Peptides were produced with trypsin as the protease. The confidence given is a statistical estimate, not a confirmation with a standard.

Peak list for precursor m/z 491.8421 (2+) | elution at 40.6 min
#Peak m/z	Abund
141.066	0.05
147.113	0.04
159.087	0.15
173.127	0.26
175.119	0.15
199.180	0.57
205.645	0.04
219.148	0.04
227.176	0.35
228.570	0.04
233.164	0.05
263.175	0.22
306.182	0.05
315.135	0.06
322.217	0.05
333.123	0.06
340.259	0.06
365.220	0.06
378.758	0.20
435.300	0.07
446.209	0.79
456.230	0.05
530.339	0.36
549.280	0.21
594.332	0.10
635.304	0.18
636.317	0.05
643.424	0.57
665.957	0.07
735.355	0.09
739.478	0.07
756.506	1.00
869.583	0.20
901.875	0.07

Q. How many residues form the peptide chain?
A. It has 8 residues.

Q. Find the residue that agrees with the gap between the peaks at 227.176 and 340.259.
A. A gap of 113.083 fits leucine or isoleucine (L/I), residue mass 113.084.

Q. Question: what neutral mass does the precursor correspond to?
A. By the relation M = (m/z − 1.00728) × 2, M is 981.670 Da.

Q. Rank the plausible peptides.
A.
1. LLLLNLKR (prob. 0.95)

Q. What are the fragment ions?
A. 175.12 y1, 199.18 a2, 227.18 b2, 322.22 y5^2, 340.26 b3, 378.76 y6^2, 435.30 y7^2, 530.34 y4, 643.42 y5, 739.48 y6-17, 756.51 y6, 869.58 y7